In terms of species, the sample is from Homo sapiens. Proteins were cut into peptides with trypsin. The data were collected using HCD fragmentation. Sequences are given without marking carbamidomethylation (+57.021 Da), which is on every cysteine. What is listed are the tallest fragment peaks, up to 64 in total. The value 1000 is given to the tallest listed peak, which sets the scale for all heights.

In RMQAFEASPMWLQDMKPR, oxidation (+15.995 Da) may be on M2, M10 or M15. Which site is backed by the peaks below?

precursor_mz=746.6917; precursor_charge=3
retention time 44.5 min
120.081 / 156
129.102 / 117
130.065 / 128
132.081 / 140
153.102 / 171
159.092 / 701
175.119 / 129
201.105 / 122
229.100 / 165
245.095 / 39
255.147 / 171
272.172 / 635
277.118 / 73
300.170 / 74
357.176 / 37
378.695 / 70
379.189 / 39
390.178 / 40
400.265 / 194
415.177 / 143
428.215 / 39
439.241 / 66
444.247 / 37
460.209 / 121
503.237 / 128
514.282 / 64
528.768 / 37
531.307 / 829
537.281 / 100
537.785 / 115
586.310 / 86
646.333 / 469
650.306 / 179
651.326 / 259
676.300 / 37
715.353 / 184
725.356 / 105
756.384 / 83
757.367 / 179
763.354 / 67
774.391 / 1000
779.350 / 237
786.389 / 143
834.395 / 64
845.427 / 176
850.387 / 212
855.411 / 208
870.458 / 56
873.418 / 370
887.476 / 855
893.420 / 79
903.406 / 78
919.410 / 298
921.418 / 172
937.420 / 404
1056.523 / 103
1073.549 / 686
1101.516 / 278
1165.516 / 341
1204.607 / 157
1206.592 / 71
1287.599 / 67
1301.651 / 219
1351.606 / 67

Agreement with y(10)^2 at 651.326, b(6) at 779.350 and b(8) at 937.420 is found for M2 but not for M10. The modification must be on M2, not on M15, to fit y(4) at 531.307, y(6) at 774.391 and y(7) at 887.476. RM(+15.99)QAFEASPMWLQDMKPR, with M2 as the site.

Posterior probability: 99%
What each peak is: y(6) = 774.391; y(7) = 887.476; y(4) = 531.307; imm. W = 159.092; y(8) = 1073.549; y(2) = 272.172; y(5) = 646.333; b(8) = 937.420; b(8)-CH4SO = 873.418; b(10) = 1165.516; b(8)-H2O = 919.410; b(10)-CH4SO = 1101.516; y(10)^2 = 651.326; b(6) = 779.350; y(10) = 1301.651; b(7) = 850.387; y(3) = 400.265; b(6)-CH4SO = 715.353; y(6)-NH3 = 757.367; b(5) = 650.306; y(2)-NH3 = 255.147; int(PM) = 229.100; y(9) = 1204.607; imm. F = 120.081; b(3)-NH3 = 415.177; b(7)-CH4SO = 786.389; y(1) = 175.119; b(4) = 503.237; int(PM-CO) = 201.105; b(8)-H2O^2 = 460.209; y(8)^2 isotope = 537.785; p-CH4SO^3 = 725.356; y(8)-NH3 = 1056.523; y(8)^2 = 537.281; b(5)-CH4SO = 586.310; y(6)-H2O = 756.384; int(WL) = 300.170; int(FE) = 277.118; y(6)-H2O^2 = 378.695; b(11)-CH4SO = 1287.599; b(11) = 1351.606; b(4)-CH4SO = 439.241; y(4)-NH3 = 514.282; y(7)-NH3 = 870.458; b(6)^2 = 390.178; y(6)-NH3^2 = 379.189; y(8)-NH3^2 = 528.768; y(7)^2 = 444.247; b(11)^2 = 676.300; int(LQD) = 357.176